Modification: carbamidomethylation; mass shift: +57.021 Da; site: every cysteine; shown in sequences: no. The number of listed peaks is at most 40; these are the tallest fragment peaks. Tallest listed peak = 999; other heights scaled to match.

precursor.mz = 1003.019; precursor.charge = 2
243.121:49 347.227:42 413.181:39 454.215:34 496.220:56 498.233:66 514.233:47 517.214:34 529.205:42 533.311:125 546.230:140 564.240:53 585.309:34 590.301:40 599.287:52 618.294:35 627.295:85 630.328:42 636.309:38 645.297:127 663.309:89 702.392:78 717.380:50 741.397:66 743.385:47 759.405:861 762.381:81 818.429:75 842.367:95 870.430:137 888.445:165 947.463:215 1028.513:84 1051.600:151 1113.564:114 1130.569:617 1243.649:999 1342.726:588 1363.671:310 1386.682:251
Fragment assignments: 347.23: y3 | 533.31: y4 | 759.41: y6 | 888.45: y7 | 1130.57: y9 | 1243.65: y10 | 1342.73: y11 | 663.31: b7 | 762.38: b8 | 741.40: y6-H2O | 870.43: y7-H2O | 1113.56: y9-NH3 | 498.23: b6-H2O | 645.30: b7-H2O | 413.18: int. PEW
Best hit: VSGGSQFVLELEPEWTVK (90%)
Elemental formula: C92H141N21O29
Monoisotopic mass: 2004.0204 Da
Intensity explained: 66%
Bond coverage: 7 of 17
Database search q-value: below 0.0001
Protein match: Ubiquitin family protein (BN1205_064130, B6KDY1)
Residues: 10-27
Precursor neutral mass: 2004.023 Da
Order taken from the database: V1-F7, E10-L11, P13-E14, T16-K18

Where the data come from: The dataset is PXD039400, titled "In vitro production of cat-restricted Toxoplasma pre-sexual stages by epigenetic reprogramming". Organisms in this study: Homo sapiens and Toxoplasma gondii RH. Recorded for this sample: strain: RH AP2XII-1 mAID / AP2XI-2 mAID; material: infected human foreskin fibroblast cells; genotype: AP2XII-1 and AP2XI-2 conditional double knockdown (auxin-inducible degron); treatment: indole-3-acetic acid (AP2 depletion); time: 48 h; medium: DMEM with 10% fetal bovine serum. Protease: trypsin. Instrument = Q Exactive HF.